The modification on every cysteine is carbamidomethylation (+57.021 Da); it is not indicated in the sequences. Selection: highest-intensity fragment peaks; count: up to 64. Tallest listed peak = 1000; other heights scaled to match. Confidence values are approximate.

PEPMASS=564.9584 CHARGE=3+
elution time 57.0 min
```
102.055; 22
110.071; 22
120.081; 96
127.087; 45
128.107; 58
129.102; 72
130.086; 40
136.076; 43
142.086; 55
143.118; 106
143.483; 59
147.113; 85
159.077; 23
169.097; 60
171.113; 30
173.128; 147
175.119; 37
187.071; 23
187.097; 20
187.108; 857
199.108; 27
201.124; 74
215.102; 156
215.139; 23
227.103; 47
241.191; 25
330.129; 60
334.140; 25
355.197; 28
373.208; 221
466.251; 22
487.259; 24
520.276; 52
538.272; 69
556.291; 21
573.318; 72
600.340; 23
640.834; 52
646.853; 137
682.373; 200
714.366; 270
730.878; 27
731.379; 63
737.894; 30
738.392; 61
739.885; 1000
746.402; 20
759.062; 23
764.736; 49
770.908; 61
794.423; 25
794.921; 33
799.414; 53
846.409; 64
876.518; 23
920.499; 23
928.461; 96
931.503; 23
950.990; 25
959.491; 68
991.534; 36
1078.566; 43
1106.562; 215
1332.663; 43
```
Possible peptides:
1. DVDAFLQRDIFPEK 99%
Modifications: none | Matched intensity: 59% | Bond coverage: 7 of 13 | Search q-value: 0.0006 | Taxon: Caenorhabditis elegans | Order taken from the database: D1-V2, L6-I10, P12-E13
Fragment assignments:
* 102.055 = Imm-E
* 120.081 = Imm-F
* 129.102 = y1-H2O
* 130.086 = y1-NH3
* 147.113 = y1
* 159.077 = internal DA-CO
* 187.071 = internal DA
* 187.108 = y3²⁺
* 199.108 = internal PE-CO
* 215.102 = b2
* 227.103 = internal PE
* 330.129 = b3
* 334.140 = internal DAF
* 355.197 = y3-H2O
* 373.208 = y3
* 520.276 = y4
* 573.318 = y9²⁺
* 646.853 = y10²⁺
* 682.373 = y11²⁺
* 730.878 = y12-H2O²⁺
* 731.379 = y12-NH3²⁺
* 739.885 = y12²⁺

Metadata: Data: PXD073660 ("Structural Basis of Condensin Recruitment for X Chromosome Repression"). The sample analysed here came from Caenorhabditis elegans. Conditions of this sample: treatment: BS3 cross-linking; dose: 0.5 mM BS3; extract: in-gel trypsin digest of cross-linked bands. Proteins were digested with trypsin. Spectra from Orbitrap Ascend.